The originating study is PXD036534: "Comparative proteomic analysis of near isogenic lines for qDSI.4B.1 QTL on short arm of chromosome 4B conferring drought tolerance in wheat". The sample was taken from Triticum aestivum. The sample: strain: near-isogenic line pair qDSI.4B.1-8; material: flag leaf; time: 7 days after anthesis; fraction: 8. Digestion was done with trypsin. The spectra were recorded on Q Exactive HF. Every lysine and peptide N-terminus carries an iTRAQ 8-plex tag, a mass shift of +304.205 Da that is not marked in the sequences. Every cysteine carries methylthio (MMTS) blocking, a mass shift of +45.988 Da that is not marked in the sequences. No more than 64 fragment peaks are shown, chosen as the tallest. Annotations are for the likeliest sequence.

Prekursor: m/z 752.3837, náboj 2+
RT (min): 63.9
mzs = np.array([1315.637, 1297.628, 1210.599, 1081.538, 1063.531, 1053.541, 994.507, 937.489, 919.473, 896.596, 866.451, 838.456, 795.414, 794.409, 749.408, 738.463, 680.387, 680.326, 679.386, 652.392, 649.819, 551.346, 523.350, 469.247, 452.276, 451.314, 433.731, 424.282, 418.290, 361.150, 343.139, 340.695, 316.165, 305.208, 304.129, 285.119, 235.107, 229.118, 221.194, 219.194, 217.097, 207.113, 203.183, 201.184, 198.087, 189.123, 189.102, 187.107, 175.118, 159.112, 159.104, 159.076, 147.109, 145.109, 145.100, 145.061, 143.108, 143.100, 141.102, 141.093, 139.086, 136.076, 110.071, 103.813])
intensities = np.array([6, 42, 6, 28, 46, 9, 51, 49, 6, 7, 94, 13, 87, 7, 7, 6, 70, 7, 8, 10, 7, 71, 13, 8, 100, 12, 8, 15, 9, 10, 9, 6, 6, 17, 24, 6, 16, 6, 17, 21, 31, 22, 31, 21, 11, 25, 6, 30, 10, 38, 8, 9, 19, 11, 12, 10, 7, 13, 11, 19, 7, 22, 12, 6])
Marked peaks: y2 +VA 189.123, b1 +F 452.276, b2 +V 551.346, b3 +E 680.387, b4 +N[Deamidated] 795.414, b5 +A 866.451, b6 +A 937.489, b7 +G 994.507, b8 +S 1081.538, b10 +FS 1315.637, b6-H2O 919.473, b8-H2O 1063.531, b9-H2O 1210.599, b10-H2O 1297.628, a1 424.282, a2 523.350, a3 652.392, a5 838.456, a8 1053.541, int(GS) 145.061, int(SV-CO) 159.112, int(SV) 187.107, int(SF-CO) 207.113, int(SF-H2O) 217.097, int(VE) 229.118, int(SF) 235.107
Putative peptide: FVEN[Deamidated]AAGSFSVA
Match probability: 99%
Formula: C61[13C]7H102N15[15N]O22
Bond coverage: 9 of 11
Order taken from the database: F9-S10, V11-A12